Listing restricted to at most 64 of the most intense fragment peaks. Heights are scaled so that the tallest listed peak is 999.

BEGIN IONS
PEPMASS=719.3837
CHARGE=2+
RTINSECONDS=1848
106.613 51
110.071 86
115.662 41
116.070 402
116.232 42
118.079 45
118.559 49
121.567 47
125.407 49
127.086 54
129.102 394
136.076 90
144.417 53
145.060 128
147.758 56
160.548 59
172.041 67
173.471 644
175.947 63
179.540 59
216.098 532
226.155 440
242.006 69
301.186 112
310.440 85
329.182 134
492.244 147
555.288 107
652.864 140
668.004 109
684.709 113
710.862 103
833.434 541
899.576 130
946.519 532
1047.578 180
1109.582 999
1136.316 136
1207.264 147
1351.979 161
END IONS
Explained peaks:
833.434  y_7
946.519  y_8
1109.582  y_9
145.060  b_2
216.098  b_3
329.182  b_4
492.244  b_5
1047.578  b_10
652.864  b_12++
301.186  a_4
710.862  prec-NH3++
136.076  imm Y
Suggested sequence: SGALYISKVQKED, 99%
Mods: none
Formula: C63H104N16O22
Share of listed intensity explained: 49%
Species: Homo sapiens
Residues whose order the peaks leave open: S1-G2, S7-Q10, K11-E12

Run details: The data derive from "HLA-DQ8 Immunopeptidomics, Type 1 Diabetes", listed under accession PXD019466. The sample originates from Homo sapiens. Note that the peptides were measured with no protease digestion. MS instrument: Orbitrap Fusion.